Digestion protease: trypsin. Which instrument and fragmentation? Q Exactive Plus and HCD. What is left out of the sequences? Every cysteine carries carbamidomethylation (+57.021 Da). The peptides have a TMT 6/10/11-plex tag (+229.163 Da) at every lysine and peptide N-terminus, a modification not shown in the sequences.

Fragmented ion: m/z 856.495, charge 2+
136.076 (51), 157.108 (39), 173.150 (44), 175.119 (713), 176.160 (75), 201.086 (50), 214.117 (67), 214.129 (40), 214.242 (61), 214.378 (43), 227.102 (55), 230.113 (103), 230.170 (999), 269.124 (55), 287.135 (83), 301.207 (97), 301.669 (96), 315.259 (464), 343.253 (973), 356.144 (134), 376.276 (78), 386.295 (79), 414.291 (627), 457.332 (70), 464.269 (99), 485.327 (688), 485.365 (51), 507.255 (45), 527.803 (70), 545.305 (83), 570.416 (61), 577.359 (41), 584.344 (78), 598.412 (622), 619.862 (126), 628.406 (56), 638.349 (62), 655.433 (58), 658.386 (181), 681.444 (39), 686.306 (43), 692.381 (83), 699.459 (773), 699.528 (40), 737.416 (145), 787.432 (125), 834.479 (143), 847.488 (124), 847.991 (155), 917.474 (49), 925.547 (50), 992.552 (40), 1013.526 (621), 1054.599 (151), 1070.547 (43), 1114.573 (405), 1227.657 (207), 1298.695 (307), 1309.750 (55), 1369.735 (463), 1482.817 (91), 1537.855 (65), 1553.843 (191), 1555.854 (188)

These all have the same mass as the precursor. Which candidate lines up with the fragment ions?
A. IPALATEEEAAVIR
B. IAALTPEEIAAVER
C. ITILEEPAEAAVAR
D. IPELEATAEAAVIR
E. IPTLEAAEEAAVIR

B
Matched b and y ion counts: 8 for A, 18 for B, 4 for C, 6 for D and 8 for E.

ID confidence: near certain
Explained peaks: 175.119 [y1] | 545.305 [y5] | 658.386 [y6] | 787.432 [y7] | 1013.526 [y9] | 1114.573 [y10] | 1227.657 [y11] | 1298.695 [y12] | 1369.735 [y13] | 343.253 [b1] | 414.291 [b2] | 485.327 [b3] | 598.412 [b4] | 699.459 [b5] | 925.547 [b7] | 1054.599 [b8] | 1309.750 [b11] | 1537.855 [b13] | 157.108 [y1-H2O] | 287.135 [y2-NH3] | 681.444 [b5-H2O] | 315.259 [a1] | 386.295 [a2] | 457.332 [a3] | 570.416 [a4] | 847.488 [prec-H2O 2+] | 227.102 [internal PE] | 356.144 [internal PEE] | 230.170 [cleaved tag] | 847.991 [prec-H2O 2+ 13C]